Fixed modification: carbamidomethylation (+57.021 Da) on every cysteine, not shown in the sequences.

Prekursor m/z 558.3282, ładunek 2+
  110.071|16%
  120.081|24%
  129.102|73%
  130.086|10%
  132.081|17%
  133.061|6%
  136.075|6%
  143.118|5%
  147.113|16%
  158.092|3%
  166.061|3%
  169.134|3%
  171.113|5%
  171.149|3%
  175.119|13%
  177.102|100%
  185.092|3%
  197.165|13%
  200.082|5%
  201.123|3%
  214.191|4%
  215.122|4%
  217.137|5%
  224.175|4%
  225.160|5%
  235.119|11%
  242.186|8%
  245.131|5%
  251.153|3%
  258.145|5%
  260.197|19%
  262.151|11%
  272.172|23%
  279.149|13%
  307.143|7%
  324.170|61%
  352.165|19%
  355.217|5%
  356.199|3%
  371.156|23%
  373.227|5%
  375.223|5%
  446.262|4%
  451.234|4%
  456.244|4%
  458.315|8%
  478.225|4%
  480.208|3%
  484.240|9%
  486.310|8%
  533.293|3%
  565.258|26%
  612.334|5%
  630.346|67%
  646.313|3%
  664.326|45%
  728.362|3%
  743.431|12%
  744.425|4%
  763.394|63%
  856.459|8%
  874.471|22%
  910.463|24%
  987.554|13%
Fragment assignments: 147.113 [y1 +K]; 260.197 [y2 +L]; 375.223 [y3 +D]; 446.262 [y4 +A]; 533.293 [y5 +S]; 630.346 [y6 +P]; 743.431 [y7 +I]; 874.471 [y8 +M]; 987.554 [y9 +L]; 242.186 [b2 +KL]; 373.227 [b3 +M]; 486.310 [b4 +I]; 856.459 [b8]; 129.102 [y1-H2O]; 130.086 [y1-NH3]; 258.145 [y5-H2O 2+]; 612.334 [y6-H2O]; 224.175 [b2-H2O]; 225.160 [b2-NH3]; 355.217 [b3-H2O]; 356.199 [b3-NH3]; 214.191 [a2]; 458.315 [a4]; 371.156 [internal PSAD]; 484.240 [internal PSADL]
Putative peptide: KLMIPSADLK (99%)
Modified residues: none | Precursor mass error: -0.2 ppm | Explained intensity: 37% | Bonds covered: 9 of 9 | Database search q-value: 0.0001 | From protein: Transporter (SLC6A11, E1BPI1) | Taxon: Bos taurus

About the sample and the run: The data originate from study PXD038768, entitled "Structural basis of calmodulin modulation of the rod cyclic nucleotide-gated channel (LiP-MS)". Organism of origin: Bos taurus. Rod outer segments in LiP buffer, calmodulin titration, 5 min proteinase K or water, boiled, deoxycholate, TCEP/iodoacetamide, trypsin/Lys-C, C18 cleanup; Easy-nLC 1200 C18 120 min gradient, Orbitrap Exploris 480, 41-window DIA; pooled DDA for library. Experimental condition: material: rod outer segment membranes. Protease used: trypsin. Instrument: Orbitrap Exploris 480; fragmentation: HCD.